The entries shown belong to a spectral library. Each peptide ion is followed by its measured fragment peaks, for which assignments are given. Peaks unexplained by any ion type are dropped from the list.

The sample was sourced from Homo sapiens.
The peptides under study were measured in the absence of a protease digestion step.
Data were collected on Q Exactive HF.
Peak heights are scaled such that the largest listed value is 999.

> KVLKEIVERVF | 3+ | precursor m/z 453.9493
<peaks>
120.081,477 = immonium F;
166.085,194 = y1;
291.184,144 = b5-NH3^2;
421.254,280 = y3;
550.296,606 = y4;
649.364,999 = y5;
762.453,345 = y6;
891.491,360 = y7
</peaks>
Estimated confidence: 99%

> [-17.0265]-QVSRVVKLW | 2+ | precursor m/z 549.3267
<peaks>
84.045,66 = a1;
84.081,302 = immonium K-NH3;
86.097,999 = immonium L/I;
159.091,210 = immonium W;
183.112,49 = a2;
205.096,446 = y1;
318.180,114 = y2;
437.210,50 = b4-NH3;
438.275,105 = b8-H2O^2;
447.284,211 = b8^2;
454.238,91 = b4;
553.305,54 = b5;
624.376,100 = a6;
652.375,252 = b6;
780.469,418 = b7;
865.561,154 = a8;
893.550,51 = b8
</peaks>
Estimated confidence: 99%